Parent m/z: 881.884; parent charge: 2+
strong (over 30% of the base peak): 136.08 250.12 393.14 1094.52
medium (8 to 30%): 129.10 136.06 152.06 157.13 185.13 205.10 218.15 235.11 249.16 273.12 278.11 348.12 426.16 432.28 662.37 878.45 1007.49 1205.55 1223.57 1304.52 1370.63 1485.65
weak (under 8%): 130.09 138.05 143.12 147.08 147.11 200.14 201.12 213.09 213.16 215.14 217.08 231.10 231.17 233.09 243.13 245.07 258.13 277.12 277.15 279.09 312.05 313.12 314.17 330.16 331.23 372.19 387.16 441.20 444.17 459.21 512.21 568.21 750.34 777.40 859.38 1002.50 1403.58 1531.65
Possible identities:
1. [Carbamidomethyl]-GYDFESETDTETIAK (moderate)
Interpreted peaks: y1+ +K at 147.11 | y2+ +A at 218.15 | y3+ +I at 331.23 | y4+ +T at 432.28 | y6+ +TE at 662.37 | y7+ +D at 777.40 | y8+ +T at 878.45 | y9+ +E at 1007.49 | y10+ +S at 1094.52 | y11+ +E at 1223.57 | y12+ +F at 1370.63 | y13+ +D at 1485.65 | b2+ +[Carbamidomethyl]-GY at 278.11 | b3+ +D at 393.14 | y1-H2O+ at 129.10 | y1-NH3+ at 130.09 | y2-H2O+ at 200.14 | y2-NH3+ at 201.12 | y11-H2O+ at 1205.55 | a2+ at 250.12 | internal IA-CO at 157.13 | internal IA at 185.13 | internal ET-H2O at 213.09 | internal TI at 215.14 | internal ES at 217.08 | internal ET at 231.10 | internal FE at 277.12 | internal YD at 279.09 | imm. Y at 136.08

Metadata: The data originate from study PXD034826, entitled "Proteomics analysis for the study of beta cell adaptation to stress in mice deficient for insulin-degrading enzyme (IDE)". Source species: Mus musculus. Digested with trypsin. Measurements were performed with timsTOF as the instrument. The software merged each recognised isotope cluster into one peak at charge 1.